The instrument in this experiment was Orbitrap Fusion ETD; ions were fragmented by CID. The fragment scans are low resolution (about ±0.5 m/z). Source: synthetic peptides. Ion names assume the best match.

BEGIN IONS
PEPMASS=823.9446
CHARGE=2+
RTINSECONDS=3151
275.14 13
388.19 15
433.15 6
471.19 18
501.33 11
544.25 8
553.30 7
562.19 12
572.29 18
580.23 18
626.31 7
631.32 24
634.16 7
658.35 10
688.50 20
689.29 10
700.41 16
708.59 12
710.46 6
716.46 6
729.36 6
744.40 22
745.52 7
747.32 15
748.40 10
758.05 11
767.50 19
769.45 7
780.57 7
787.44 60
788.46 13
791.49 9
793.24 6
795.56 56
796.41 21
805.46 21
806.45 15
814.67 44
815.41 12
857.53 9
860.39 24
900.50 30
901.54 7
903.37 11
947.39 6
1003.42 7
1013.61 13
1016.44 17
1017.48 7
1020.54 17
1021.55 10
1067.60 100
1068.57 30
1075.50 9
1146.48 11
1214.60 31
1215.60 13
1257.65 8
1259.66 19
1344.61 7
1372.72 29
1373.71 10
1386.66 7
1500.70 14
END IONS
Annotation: 544.25 (y5), 631.32 (y6 +S), 744.40 (y7 +L), 857.53 (y8 +L), 1067.60 (y10 +PL), 1214.60 (y11 +F), 1372.72 (y13 +SA), 795.56 (y15(2+) +GC(+57.02)), 275.14 (b3 +GGC(+57.02)), 433.15 (b5 +SA), 580.23 (b6 +F), 903.37 (b9 +PLL), 1016.44 (b10 +L), 1344.61 (b13 +SQL), 758.05 (y14-H2O(2+)), 562.19 (b6-H2O), 1075.50 (a11), 814.67 (p-H2O(2+)), 745.52 (y7 M+1), 1017.48 (b10 M+1), 1068.57 (y10 M+1), 1215.60 (y11 M+1), 1373.71 (y13 M+1)
Matches: {"GGC(+57.02)SAFPLLLSQLGAR": "very likely"}
PTMs: carbamidomethylation on C3
Calculated mass: 1645.8610 Da
Error: +8.3 ppm
Explained intensity: 47%
Backbone bonds with an ion: 9 of 15
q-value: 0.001
Precursor neutral mass: 1645.875 Da
Specificity: one end was not made by the enzyme